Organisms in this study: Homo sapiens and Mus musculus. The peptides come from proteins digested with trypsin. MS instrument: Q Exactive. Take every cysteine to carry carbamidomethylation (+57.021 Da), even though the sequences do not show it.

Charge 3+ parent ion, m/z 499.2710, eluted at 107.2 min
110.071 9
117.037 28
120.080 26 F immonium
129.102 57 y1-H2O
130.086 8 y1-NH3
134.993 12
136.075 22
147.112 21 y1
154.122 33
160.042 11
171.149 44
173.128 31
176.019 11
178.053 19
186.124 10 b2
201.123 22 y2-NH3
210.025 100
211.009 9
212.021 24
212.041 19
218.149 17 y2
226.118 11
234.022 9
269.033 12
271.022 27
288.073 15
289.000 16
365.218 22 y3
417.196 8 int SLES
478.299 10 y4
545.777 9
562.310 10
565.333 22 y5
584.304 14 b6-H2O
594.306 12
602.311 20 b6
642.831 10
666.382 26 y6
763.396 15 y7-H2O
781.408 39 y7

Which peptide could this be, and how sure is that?
1. GKSLESLDTSLFAK: almost certain

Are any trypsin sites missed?
Cleavage was missed after K2, for a total of 1.